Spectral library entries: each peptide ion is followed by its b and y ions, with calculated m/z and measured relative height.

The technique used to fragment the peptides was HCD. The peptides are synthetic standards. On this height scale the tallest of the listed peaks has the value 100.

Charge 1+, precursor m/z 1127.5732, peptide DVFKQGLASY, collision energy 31
BEGIN PEAKS
946.499 27 (b9),
913.478 16 (y8),
859.467 23 (b8),
788.430 29 (b7),
766.409 57 (y7),
675.346 53 (b6),
638.314 25 (y6),
618.325 100 (b5),
490.266 20 (b4),
362.171 36 (b3),
269.113 10 (y2),
215.103 42 (b2),
182.081 9 (y1)
END PEAKS

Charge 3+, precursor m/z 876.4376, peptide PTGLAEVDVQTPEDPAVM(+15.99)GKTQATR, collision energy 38
BEGIN PEAKS
1516.742 26 (y14),
1175.620 65 (y11),
1078.567 14 (y10),
1010.515 9 (b10),
1007.530 12 (y9),
908.462 50 (y8),
882.457 15 (b9),
783.388 68 (b8),
761.426 100 (y7),
758.875 9 (y14++),
704.405 19 (y6),
668.361 25 (b7),
588.314 75 (y11++),
576.310 50 (y5),
569.293 65 (b6),
539.787 10 (y10++),
504.269 17 (y9++),
475.262 25 (y4),
454.735 13 (y8++),
440.250 39 (b5),
369.213 67 (b4),
347.204 19 (y3),
276.167 12 (y2),
256.129 87 (b3),
199.108 58 (b2),
175.119 31 (y1)
END PEAKS

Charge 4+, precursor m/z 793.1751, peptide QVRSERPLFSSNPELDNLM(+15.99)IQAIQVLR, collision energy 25
BEGIN PEAKS
1115.550 47 (b19++),
1087.629 39 (y9),
1042.032 48 (b18++),
985.490 80 (b17++),
961.499 23 (b25+++),
940.594 69 (y8),
929.488 24 (y24+++),
928.476 57 (b24+++),
928.469 57 (b16++),
870.955 24 (b15++),
848.095 43 (b22+++),
827.510 100 (y7),
824.416 11 (b21+++),
814.413 52 (b14++),
744.036 38 (b19+++),
701.365 56 (b12++),
699.451 69 (y6),
695.024 93 (b18+++),
657.329 23 (b17+++),
628.414 47 (y5),
619.315 14 (b16+++),
600.860 17 (y10++),
544.318 26 (y9++),
543.278 15 (b14+++),
515.330 44 (y4),
500.264 9 (b13+++),
470.801 17 (y8++),
414.259 11 (y7++),
387.271 19 (y3),
288.203 25 (y2),
175.119 28 (y1)
END PEAKS

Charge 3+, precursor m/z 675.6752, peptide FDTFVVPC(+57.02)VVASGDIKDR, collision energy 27
BEGIN PEAKS
1316.663 11 (y12),
1219.610 3 (y11),
1059.579 4 (y10),
960.511 9 (y9),
939.475 3 (y17++),
881.961 12 (y16++),
861.442 7 (y8),
831.438 9 (y15++),
790.405 12 (y7),
757.903 22 (y14++),
709.356 10 (b6),
708.369 37 (y13++),
703.373 4 (y6),
658.835 100 (y12++),
610.287 7 (b5),
364.150 8 (b3),
263.103 18 (b2),
175.119 16 (y1)
END PEAKS